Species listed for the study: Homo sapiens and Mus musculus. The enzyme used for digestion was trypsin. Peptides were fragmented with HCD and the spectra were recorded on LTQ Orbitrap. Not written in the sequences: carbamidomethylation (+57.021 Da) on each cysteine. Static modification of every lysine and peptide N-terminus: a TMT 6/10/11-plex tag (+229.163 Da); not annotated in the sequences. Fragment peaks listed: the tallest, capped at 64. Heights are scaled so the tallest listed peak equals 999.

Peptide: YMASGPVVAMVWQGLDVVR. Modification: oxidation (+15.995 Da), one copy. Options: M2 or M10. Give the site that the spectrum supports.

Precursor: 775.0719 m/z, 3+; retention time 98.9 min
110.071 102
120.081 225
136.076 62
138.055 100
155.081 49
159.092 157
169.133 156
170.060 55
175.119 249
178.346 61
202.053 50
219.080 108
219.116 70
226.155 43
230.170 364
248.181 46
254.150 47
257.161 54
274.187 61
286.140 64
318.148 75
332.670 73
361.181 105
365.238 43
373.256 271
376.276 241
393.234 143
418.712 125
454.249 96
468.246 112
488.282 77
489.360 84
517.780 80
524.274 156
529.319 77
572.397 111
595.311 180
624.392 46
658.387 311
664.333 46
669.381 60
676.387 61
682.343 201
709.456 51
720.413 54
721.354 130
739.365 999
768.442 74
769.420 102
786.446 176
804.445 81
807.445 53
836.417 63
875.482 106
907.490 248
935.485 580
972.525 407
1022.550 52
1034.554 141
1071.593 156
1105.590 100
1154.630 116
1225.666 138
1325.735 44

Assigned site M10: YMASGPVVAM(ox)VWQGLDVVR. Evidence: b4 at 682.343, b5 at 739.365 and b7 at 935.485. Fits M10. Does not fit M2.

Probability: 99%
Ion assignments: b5 = 739.365, b7 = 935.485, y8 = 972.525, tag ion = 230.170, y6 = 658.387, y3 = 373.256, y1 = 175.119, a7 = 907.490, b4 = 682.343, b3 = 595.311, y7 = 786.446, W immonium = 159.092, y9 = 1071.593, b2 = 524.274, b1 = 393.234, b8 = 1034.554, y11-CH4SO = 1225.666, b5-H2O = 721.354, y10-CH4SO = 1154.630, internal-AM(ox) = 219.080, y7-NH3 = 769.420, b9 = 1105.590, y4 = 488.282, internal-VAM(ox) = 318.148, y7-H2O = 768.442, internal-GLD = 286.140, b6 = 836.417, Y immonium = 136.076, y2 = 274.187, y2-NH3 = 257.161, internal-GP = 155.081, internal-GPV = 254.150, b4-H2O = 664.333, a1 = 365.238